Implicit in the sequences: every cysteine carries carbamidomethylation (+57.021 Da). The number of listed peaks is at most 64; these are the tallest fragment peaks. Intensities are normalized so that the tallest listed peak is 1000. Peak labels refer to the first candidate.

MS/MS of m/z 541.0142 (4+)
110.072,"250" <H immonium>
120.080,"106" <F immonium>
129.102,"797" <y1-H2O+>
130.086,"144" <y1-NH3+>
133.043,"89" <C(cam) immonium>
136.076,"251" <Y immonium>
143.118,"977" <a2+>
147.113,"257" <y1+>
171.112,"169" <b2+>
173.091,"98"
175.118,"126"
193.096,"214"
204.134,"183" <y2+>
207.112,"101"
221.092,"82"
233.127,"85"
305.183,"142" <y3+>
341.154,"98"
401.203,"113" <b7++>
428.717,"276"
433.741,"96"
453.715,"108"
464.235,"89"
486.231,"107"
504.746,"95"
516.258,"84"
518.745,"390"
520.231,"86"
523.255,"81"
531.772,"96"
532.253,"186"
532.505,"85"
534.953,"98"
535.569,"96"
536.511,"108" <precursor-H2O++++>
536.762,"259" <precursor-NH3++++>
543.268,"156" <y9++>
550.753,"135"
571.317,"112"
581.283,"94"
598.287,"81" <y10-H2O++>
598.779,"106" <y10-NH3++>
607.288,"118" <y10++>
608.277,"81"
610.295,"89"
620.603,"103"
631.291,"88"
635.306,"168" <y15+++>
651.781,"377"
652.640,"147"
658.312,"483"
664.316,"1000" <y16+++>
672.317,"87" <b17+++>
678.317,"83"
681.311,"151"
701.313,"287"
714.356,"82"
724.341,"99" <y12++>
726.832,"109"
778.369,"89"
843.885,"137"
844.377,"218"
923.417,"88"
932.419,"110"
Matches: {"GLSYRHSFQTCERPHTGK": "near certain, 99%"}
Modifications: only the fixed ones | Molecular formula: C92H141N31O28S | Calculated mass: 2160.0283 Da | Precursor mass error: -0.3 ppm | Intensity explained: 49% | Cleavages seen: 9 of 17 | Measured neutral mass: 2160.028 Da | Stretches of unproven order: G1-L2, Y4-H6, T10-H15

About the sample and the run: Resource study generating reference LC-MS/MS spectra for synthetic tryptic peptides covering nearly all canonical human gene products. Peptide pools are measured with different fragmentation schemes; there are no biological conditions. Sample details: run type: standard. These are HCD spectra. Origin: chemical peptide synthesis.